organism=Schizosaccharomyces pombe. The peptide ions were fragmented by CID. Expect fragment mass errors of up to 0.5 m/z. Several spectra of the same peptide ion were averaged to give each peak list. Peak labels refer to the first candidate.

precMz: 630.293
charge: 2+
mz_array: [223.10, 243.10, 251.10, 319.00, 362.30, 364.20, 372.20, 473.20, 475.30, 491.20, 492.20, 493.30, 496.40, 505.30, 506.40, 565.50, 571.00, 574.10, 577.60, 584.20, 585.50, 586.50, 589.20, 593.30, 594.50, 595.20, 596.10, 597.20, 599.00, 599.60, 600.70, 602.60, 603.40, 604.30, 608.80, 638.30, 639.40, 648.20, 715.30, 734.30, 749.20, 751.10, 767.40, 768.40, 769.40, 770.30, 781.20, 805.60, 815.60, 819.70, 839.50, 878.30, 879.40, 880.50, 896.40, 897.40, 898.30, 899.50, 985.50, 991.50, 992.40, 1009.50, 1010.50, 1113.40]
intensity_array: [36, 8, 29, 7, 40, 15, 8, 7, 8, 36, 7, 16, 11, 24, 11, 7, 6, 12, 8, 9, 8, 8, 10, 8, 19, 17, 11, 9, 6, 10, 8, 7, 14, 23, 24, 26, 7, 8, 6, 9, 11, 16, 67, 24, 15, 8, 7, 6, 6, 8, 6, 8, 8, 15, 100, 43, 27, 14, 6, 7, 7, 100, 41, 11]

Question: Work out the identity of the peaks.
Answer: y3 (362.30); y4 (491.20); y5 (638.30); y6 (767.40); y7 (896.40); y8 (1009.50); y8++ (505.30); b2 (251.10); b3 (364.20); b4 (493.30); b6 (769.40); b8 (985.50); b9 (1113.40); y4-H2O (473.20); y7-NH3 (879.40); y8-H2O (991.50); y8-NH3 (992.40); y8-H2O++ (496.40); b4-H2O (475.30); b5-H2O (604.30); a2 (223.10); y4 isotope (492.20); y5 isotope (639.40); y6 isotope (768.40); b6 isotope (770.30); y7 isotope (897.40); y8 isotope (1010.50)

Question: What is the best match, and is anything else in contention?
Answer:
1. SYLEEFESQK, 99%

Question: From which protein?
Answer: tRNA (guanine(9)-N1)-methyltransferase (trm10, O14214), residues 168 to 177.

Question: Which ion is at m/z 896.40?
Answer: You are looking at y7 at m/z 896.40, which corresponds to the last 7 residues (EEFESQK), charge 1+.